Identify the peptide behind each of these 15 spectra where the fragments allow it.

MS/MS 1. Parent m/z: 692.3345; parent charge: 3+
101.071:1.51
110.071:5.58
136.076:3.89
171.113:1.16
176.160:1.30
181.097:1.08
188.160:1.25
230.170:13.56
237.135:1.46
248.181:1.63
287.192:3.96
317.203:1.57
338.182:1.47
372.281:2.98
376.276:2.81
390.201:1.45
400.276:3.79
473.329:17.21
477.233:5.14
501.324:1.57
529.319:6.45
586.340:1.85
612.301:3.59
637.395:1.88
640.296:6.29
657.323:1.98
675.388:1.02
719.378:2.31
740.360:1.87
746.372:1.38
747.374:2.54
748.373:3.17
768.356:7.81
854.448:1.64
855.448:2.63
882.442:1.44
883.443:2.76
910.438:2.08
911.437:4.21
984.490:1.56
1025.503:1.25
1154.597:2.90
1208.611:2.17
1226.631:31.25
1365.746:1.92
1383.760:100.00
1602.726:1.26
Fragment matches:
mz,ion
390.201,b1 +[+229.1629]-C[+57.0215]
477.233,b2 +S
640.296,b3 +Y
768.356,b4 +Q
338.182,y3-H2O
1602.726,b12-H2O
612.301,a3
740.360,a4
101.071,Imm-Q
110.071,Imm-H
136.076,Imm-Y
230.170,cleaved tag
Candidate: [+229.1629]-C[+57.0215]SYQPTMEGVHTVHVT (prob. 70%)
Measured neutral mass: 2073.982 Da

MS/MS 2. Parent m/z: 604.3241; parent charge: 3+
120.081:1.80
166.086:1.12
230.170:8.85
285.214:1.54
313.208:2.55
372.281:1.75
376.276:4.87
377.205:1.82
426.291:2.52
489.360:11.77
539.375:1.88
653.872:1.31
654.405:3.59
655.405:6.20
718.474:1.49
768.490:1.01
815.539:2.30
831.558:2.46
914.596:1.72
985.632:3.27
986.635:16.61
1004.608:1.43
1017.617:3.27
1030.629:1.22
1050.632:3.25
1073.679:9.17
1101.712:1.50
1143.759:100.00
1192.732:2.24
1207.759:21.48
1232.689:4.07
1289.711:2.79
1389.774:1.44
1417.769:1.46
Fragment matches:
mz,ion
166.086,y1 +F
815.539,b3 +[+229.1629]-K[+229.1629]LD
1030.629,b5 +TN
1232.689,b7 +SD
1289.711,b8 +G
1417.769,b9 +Q
1389.774,a9
120.081,Imm-F
230.170,cleaved tag
Candidate: [+229.1629]-K[+229.1629]LDTNSDGQLDF (prob. 90%)
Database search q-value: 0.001
Protein: Protein S100-A11 (S100A11, P31949)
Measured neutral mass: 1809.950 Da

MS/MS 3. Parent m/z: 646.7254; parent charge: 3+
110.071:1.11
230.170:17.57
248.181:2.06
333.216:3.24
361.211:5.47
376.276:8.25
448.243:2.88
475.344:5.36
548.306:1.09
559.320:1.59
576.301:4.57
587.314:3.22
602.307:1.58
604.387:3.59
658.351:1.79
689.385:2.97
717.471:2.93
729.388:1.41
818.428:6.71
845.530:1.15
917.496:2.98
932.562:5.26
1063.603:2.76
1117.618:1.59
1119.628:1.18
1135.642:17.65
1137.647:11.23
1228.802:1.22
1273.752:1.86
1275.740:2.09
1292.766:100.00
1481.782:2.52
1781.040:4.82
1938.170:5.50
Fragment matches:
mz,ion
376.276,y1 +K[+229.1629]
1938.170,precursor
230.170,cleaved tag
Candidate: [+229.1629]-LNLQEYQSK[+229.1629]K[+229.1629] (prob. 50%)
Measured neutral mass: 1937.154 Da

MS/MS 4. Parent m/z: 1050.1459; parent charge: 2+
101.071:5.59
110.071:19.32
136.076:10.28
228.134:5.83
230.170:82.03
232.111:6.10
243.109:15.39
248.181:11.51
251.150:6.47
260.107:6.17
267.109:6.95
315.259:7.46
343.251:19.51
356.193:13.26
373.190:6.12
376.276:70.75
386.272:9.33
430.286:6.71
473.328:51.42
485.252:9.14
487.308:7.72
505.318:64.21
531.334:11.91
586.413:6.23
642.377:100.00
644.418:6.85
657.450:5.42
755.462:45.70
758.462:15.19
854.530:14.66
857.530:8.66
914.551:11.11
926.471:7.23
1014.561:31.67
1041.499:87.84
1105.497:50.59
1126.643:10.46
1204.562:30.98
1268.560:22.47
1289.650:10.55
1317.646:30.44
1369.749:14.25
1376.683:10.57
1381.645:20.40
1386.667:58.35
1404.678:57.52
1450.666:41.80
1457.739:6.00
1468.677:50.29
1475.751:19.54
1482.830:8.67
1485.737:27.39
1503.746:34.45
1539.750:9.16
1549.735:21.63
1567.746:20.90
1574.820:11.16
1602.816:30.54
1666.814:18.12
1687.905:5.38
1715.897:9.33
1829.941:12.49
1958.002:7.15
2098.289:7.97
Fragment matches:
mz,ion
376.276,y1 +K[+229.1629]
473.328,y2 +P
586.413,y3 +L
343.251,b1 +[+229.1629]-L
430.286,b2 +S
531.334,b3 +T
644.418,b4 +I
758.462,b5 +N
857.530,b6 +V
914.551,b7 +G
315.259,a1
230.170,cleaved tag
Candidate: [+229.1629]-LSTINVGLTSIANLPK[+229.1629] (prob. 90%)
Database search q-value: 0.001
Protein: Acidic leucine-rich nuclear phosphoprotein 32 family member A (ANP32A, P39687)
Measured neutral mass: 2098.277 Da

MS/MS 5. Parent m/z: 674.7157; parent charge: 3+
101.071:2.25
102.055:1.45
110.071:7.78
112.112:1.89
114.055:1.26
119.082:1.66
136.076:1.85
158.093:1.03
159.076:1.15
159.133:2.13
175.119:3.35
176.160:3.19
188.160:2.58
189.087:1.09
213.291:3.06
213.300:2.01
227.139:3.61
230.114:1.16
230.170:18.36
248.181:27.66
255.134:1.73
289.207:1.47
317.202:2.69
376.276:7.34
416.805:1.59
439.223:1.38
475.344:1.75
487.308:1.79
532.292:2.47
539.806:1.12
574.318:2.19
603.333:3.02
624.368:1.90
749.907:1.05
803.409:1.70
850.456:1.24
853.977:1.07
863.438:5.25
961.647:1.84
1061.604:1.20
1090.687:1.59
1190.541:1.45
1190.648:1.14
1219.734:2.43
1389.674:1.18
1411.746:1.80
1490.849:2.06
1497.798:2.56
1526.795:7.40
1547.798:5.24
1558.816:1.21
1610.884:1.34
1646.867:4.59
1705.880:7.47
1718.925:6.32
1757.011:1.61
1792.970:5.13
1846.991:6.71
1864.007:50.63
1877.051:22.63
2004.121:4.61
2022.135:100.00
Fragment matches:
mz,ion
376.276,y1 +K[+229.1629]
475.344,y2 +V
416.805,y3++ +K[+229.1629]
961.647,y4 +E
1090.687,y5 +E
1219.734,y6 +E
1490.849,y9 +AAE
317.202,b1 +[+229.1629]-S
532.292,b3 +SQ
603.333,b4 +A
803.409,b6 +AE
1190.541,b9 +EEE
1547.798,b10 +K[+229.1629]
1646.867,b11 +V
289.207,a1
2022.135,precursor
101.071,Imm-Q
102.055,Imm-E
230.170,cleaved tag
Candidate: [+229.1629]-SSQAAEEEEK[+229.1629]VK[+229.1629] (prob. 90%)
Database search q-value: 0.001
Protein: Myosin-14 (MYH14, Q7Z406)
Measured neutral mass: 2021.125 Da

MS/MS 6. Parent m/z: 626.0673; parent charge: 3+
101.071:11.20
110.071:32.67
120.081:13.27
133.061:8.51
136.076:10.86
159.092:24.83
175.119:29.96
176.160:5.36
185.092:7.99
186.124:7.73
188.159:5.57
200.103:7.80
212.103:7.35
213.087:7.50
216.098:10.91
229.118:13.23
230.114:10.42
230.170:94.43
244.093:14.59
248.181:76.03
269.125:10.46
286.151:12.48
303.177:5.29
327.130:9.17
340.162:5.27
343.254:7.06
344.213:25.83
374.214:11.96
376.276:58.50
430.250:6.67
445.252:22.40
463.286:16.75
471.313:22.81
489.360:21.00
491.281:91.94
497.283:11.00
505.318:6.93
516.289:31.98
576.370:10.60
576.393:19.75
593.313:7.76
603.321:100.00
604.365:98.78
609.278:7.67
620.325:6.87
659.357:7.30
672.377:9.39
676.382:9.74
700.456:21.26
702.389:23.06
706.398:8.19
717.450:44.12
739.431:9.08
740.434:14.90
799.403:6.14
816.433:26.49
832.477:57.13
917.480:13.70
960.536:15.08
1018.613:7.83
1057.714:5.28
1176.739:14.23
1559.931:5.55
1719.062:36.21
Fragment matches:
mz,ion
376.276,y1 +K[+229.1629]
700.456,y4 +PLN
1057.714,y5 +K[+229.1629]
430.250,b2 +[+229.1629]-AE
593.313,b3 +Y
706.398,b4 +L
1176.739,b6 +IK[+229.1629]
136.076,Imm-Y
230.170,cleaved tag
Candidate: [+229.1629]-AEYLIK[+229.1629]PLNK[+229.1629] (prob. 80%)
Measured neutral mass: 1875.180 Da

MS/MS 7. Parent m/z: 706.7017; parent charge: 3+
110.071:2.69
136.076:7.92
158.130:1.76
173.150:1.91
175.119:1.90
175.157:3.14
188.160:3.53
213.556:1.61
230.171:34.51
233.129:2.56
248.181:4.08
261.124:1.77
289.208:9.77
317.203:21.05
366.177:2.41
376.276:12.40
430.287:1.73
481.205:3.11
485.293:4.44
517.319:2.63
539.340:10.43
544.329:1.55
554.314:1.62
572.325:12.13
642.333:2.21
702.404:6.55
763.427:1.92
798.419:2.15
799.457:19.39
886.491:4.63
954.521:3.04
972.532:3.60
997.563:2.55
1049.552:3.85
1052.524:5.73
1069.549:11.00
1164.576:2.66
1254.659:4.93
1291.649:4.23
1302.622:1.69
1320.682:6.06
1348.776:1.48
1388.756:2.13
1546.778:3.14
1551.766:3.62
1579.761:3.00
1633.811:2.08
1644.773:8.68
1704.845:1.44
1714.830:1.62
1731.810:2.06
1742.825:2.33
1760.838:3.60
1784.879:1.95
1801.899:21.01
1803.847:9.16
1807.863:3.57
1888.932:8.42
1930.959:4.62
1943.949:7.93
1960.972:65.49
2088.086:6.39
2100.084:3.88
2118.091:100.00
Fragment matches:
mz,ion
376.276,y1 +K[+229.1629]
539.340,y2 +Y
702.404,y3 +Y
799.457,y4 +P
886.491,y5 +S
1049.552,y6 +Y
1164.576,y7 +D
1320.682,y8 +R
1546.778,y10 +PE
1633.811,y11 +S
1704.845,y12 +A
1801.899,y13 +P
317.203,b1 +[+229.1629]-S
485.293,b3 +PA
572.325,b4 +S
798.419,b6 +PE
954.521,b7 +R
1069.549,b8 +D
1579.761,b12
1742.825,b13 +Y
1784.879,y13-NH3
554.314,b4-H2O
1052.524,b8-NH3
1302.622,b10-NH3
289.208,a1
544.329,a4
1551.766,a12
1714.830,a13
2118.091,precursor
136.076,Imm-Y
230.171,cleaved tag
Candidate: [+229.1629]-SPASPERDYSPYYK[+229.1629] (prob. 99%)
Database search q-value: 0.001
Protein: Keratin, type I cytoskeletal 13 (KRT13, P13646)
Measured neutral mass: 2117.083 Da

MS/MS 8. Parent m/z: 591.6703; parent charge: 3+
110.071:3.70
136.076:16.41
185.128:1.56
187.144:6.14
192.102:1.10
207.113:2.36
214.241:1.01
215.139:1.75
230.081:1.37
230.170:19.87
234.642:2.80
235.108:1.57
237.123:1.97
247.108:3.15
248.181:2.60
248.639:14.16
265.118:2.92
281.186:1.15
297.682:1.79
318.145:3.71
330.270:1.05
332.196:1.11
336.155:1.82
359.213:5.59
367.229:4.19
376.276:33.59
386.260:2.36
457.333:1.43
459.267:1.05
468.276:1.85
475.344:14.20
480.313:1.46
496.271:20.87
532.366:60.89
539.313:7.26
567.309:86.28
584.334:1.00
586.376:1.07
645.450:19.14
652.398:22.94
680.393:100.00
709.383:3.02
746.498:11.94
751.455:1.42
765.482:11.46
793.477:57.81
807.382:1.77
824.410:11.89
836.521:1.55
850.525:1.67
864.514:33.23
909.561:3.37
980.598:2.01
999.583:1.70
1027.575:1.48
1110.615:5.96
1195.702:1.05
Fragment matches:
mz,ion
751.455,y4
850.525,y5 +V
367.229,b1 +[+229.1629]-H
480.313,b2 +L
297.682,b3++ +N
709.383,b4 +D
824.410,b5 +D
807.382,b5-NH3
110.071,Imm-H
230.170,cleaved tag
Candidate: [+229.1629]-HLNDDVVK[+229.1629]IDF (prob. 90%)
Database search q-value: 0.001
Protein: Caveolin-1 (CAV1, Q03135)
Measured neutral mass: 1771.989 Da

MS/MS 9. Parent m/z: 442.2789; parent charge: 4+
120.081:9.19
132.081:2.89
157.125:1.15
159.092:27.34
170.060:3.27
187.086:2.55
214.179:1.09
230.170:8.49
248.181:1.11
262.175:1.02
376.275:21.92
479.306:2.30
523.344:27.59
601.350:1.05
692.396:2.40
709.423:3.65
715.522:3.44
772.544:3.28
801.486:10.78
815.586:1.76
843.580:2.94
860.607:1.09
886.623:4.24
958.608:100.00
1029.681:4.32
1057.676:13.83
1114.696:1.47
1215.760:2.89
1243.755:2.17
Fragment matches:
mz,ion
376.275,y1 +K[+229.1629]
523.344,y2 +F
262.175,y2++
709.423,y3 +W
715.522,b2 +K[+229.1629]K[+229.1629]
772.544,b3 +G
843.580,b4 +A
958.608,b5 +D
1057.676,b6 +V
1243.755,b7 +W
692.396,y3-NH3
815.586,a4
1029.681,a6
1215.760,a7
601.350,int(K[+229.1629]GAD)
120.081,Imm-F
159.092,Imm-W
230.170,cleaved tag
Candidate: K[+229.1629]K[+229.1629]GADVWFK[+229.1629] (prob. 80%); or [+229.1629]-KK[+229.1629]GADVWFK[+229.1629] (prob. 15%)
The peaks do not settle the modification site.
Protein: Protein S100-A8 (S100A8, P05109)
Measured neutral mass: 1765.086 Da

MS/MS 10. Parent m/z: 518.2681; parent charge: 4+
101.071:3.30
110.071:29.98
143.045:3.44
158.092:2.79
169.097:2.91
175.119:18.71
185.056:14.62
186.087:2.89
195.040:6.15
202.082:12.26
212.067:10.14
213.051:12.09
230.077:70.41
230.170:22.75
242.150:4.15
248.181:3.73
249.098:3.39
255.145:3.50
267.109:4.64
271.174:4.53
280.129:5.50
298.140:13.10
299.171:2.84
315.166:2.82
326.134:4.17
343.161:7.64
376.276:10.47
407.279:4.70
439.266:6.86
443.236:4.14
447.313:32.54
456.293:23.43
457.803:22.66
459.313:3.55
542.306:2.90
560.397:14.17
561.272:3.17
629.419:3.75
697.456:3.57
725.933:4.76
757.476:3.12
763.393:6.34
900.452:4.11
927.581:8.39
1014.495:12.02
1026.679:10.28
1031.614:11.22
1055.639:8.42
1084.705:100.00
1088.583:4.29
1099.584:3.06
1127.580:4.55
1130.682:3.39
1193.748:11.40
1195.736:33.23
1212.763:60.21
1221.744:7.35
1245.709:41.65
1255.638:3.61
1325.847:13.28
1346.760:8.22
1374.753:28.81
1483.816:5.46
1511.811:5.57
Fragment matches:
mz,ion
175.119,y1 +R
443.236,y4 +GNP
542.306,y5 +V
763.393,b4
900.452,b5 +H
1014.495,b6 +N
1127.580,b7 +L
1255.638,b8 +Q
158.092,y1-NH3
255.145,y2-NH3
343.161,y6-NH3++
242.150,b2-H2O++
1099.584,a7
101.071,Imm-Q
110.071,Imm-H
230.170,cleaved tag
Candidate: [+229.1629]-RDFDHNLQLC[+57.0215]VGNPR (prob. 90%)
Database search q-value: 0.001
Protein: Chymase (CMA1, P23946)
Measured neutral mass: 2069.043 Da

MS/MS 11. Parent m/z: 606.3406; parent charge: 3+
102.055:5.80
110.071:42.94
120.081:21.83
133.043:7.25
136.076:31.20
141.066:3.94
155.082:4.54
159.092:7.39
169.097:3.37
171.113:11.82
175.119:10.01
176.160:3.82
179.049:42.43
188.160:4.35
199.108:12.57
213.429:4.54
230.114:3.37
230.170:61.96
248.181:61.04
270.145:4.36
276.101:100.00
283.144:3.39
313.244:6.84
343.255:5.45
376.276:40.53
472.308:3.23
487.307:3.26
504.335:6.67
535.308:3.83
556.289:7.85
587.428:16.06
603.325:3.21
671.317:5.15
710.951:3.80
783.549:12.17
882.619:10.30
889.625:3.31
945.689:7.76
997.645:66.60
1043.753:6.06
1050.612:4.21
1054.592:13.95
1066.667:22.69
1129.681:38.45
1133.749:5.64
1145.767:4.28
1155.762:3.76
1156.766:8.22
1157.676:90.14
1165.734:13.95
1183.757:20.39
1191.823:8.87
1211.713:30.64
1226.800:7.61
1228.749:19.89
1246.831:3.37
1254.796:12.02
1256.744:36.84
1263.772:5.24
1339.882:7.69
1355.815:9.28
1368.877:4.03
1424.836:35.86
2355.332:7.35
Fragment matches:
mz,ion
179.049,y1 +C[+57.0215]
276.101,y2 +P
587.428,b1 +[+229.1629]-K[+229.1629]
783.549,b3 +PV
882.619,b4 +V
997.645,b5 +D
1157.676,b6 +C[+57.0215]
1256.744,b7 +V
1355.815,b8 +V
1424.836,b9-H2O
1129.681,a6
1228.749,a7
133.043,Imm-C(cam)
230.170,cleaved tag
Candidate: [+229.1629]-K[+229.1629]PVVDC[+57.0215]VVSVPC[+57.0215] (prob. 99%)
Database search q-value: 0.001
Protein: Heat shock 70 kDa protein 4 (HSPA4, P34932)
Measured neutral mass: 1816.000 Da

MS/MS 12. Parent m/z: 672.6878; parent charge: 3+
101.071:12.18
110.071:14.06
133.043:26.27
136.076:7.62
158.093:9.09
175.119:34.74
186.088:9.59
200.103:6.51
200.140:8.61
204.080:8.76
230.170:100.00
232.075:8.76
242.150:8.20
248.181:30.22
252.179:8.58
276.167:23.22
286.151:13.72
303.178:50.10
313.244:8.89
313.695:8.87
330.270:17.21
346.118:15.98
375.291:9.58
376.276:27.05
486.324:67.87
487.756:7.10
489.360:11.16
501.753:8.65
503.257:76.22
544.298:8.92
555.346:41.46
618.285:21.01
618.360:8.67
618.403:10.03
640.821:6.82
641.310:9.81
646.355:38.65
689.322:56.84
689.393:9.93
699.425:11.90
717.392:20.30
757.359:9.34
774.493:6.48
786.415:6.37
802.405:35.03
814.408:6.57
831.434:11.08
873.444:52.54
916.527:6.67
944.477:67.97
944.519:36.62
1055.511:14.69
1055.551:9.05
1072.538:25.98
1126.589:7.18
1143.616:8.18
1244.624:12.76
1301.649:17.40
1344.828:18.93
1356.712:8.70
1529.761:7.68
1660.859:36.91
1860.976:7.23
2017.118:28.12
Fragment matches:
mz,ion
175.119,y1 +R
303.178,y2 +Q
503.257,y4 +AE
618.285,y5 +D
689.322,y6 +A
802.405,y7 +I
873.444,y8 +A
944.477,y9 +A
1072.538,y10 +Q
486.324,b2 +K[+229.1629]Q
646.355,b3 +C[+57.0215]
717.392,b4 +A
831.434,b5 +N
944.519,b6 +L
1143.616,b8 +QA
158.093,y1-NH3
286.151,y2-NH3
1055.511,y10-NH3
757.359,y14-NH3++
814.408,b5-NH3
1055.551,b7-NH3
1126.589,b8-NH3
330.270,a1
618.360,a3
689.393,a4
916.527,a6
186.088,int(AN)
200.103,int(QA)
204.080,int(C[+57.0215]A-CO)
232.075,int(C[+57.0215]A)
242.150,int(LQ)
346.118,int(C[+57.0215]AN)
101.071,Imm-Q
133.043,Imm-C(cam)
230.170,cleaved tag
Candidate: K[+229.1629]QC[+57.0215]ANLQAAIADAEQR (prob. 95%)
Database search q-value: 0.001
Measured neutral mass: 2015.042 Da

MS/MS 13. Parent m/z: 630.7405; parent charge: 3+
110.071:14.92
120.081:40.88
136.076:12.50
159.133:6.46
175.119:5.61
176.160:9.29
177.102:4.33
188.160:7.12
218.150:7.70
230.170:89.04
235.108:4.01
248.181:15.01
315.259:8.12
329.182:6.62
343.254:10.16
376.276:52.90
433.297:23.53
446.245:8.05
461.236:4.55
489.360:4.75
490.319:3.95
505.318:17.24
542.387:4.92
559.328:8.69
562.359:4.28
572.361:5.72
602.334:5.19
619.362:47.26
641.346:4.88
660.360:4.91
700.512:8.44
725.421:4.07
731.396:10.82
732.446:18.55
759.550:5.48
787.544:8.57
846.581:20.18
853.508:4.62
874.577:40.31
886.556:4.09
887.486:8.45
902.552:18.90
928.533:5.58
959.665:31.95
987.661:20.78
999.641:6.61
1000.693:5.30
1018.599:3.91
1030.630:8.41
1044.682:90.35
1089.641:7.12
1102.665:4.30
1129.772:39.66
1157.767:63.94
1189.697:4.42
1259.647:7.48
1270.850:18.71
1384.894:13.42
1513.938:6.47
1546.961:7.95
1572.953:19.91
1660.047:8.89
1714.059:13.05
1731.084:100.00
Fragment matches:
mz,ion
376.276,y1 +K[+229.1629]
505.318,y2 +E
619.362,y3 +N
732.446,y4 +I
902.552,y6 +GL
1102.665,y8 +SI
1189.697,y9 +S
1546.961,y10 +K[+229.1629]
343.254,b1 +[+229.1629]-L
700.512,b2 +K[+229.1629]
787.544,b3 +S
874.577,b4 +S
987.661,b5 +I
1044.682,b6 +G
1157.767,b7 +L
1270.850,b8 +I
1384.894,b9 +N
1513.938,b10 +E
602.334,y3-NH3
315.259,a1
759.550,a3
846.581,a4
959.665,a5
1129.772,a7
230.170,cleaved tag
Candidate: [+229.1629]-LK[+229.1629]SSIGLINEK[+229.1629] with an M+1 precursor (prob. 99%)
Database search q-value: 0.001
Protein: BPI fold-containing family B member 1 (BPIFB1, Q8TDL5)
Measured neutral mass: 1889.200 Da (M+1 peak)

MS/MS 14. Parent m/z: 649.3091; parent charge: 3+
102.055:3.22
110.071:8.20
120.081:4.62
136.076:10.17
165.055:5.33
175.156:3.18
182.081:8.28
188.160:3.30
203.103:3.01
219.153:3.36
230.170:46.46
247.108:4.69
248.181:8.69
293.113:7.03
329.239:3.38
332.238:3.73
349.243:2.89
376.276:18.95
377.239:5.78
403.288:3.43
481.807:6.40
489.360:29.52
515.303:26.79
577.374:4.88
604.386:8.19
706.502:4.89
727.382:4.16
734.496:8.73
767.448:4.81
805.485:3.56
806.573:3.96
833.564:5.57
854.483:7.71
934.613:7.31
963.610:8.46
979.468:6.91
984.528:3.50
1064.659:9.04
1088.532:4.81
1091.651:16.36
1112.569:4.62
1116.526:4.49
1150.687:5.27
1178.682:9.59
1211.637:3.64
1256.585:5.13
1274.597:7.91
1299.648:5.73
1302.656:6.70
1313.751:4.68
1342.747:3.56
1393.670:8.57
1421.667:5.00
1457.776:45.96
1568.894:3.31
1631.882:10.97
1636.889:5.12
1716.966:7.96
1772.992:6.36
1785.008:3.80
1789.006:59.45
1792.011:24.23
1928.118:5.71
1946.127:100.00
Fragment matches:
mz,ion
182.081,y1 +Y
329.239,b1 +[+229.1629]-V
515.303,b3 +AD
727.382,b5 +PD
979.468,b7 +HD
1116.526,b8 +H
1274.597,b10 +TG
1421.667,b11 +F
293.113,y2-H2O
1256.585,b10-H2O
1088.532,a8
1393.670,a11
102.055,Imm-E
110.071,Imm-H
120.081,Imm-F
136.076,Imm-Y
230.170,cleaved tag
Candidate: [+229.1629]-VADPDHDHTGFLTEY (prob. 90%)
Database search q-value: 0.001
Protein: Mitogen-activated protein kinase 1 (MAPK1, P28482)
Measured neutral mass: 1944.905 Da

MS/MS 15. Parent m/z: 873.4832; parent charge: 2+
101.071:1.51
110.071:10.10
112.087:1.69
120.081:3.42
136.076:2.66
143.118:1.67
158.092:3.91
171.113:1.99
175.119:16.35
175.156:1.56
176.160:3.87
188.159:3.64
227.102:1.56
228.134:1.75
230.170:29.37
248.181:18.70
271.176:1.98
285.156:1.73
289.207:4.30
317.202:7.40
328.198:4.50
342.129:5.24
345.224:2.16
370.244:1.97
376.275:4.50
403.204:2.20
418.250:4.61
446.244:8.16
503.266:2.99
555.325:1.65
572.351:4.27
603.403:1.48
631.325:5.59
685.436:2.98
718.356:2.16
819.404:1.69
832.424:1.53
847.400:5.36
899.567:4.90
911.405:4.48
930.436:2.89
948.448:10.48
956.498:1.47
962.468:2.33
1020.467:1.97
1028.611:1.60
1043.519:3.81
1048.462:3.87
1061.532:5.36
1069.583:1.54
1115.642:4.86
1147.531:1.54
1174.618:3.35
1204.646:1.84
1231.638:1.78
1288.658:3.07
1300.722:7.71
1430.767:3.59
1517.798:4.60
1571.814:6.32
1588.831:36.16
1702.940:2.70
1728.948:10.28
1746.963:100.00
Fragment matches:
mz,ion
175.119,y1 +R
345.224,y3 +GL
572.351,y6 +GGL
685.436,y7 +L
899.567,y9 +TI
1028.611,y10 +E
1115.642,y11 +S
1300.722,y13 +GQ
317.202,b1 +[+229.1629]-S
446.244,b2 +E
503.266,b3 +G
631.325,b4 +Q
718.356,b5 +S
847.400,b6 +E
948.448,b7 +T
1061.532,b8 +I
1174.618,b9 +L
1231.638,b10 +G
1288.658,b11 +G
158.092,y1-NH3
271.176,y2-NH3
328.198,y3-NH3
555.325,y6-NH3
930.436,b7-H2O
1043.519,b8-H2O
289.207,a1
418.250,a2
819.404,a6
228.134,int(LGG)
285.156,int(GGLG)
101.071,Imm-Q
112.087,Imm-R-NH3
230.170,cleaved tag
Candidate: [+229.1629]-SEGQSETILGGLGLR (prob. 99%)
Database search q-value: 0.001
Protein: Aldo-keto reductase family 7 member A3 (AKR7A3, O95154)
Measured neutral mass: 1744.952 Da

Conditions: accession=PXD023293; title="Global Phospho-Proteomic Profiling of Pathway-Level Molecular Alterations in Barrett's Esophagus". Sampled organism(s): Homo sapiens. Pilot study mapping proteome and phosphoproteome changes in Barrett's esophagus lesions versus paired adjacent normal squamous tissue and biopsies from non-Barrett's patients. Two cohorts of ten biopsies each (discovery, deeply fractionated; validation, shallow) were TMT-multiplexed, with phosphopeptide enrichment. For digestion, trypsin was used. Instrument: Q Exactive HF-X. Processing: isotope clusters collapsed and converted to charge 1; other peaks left as measured.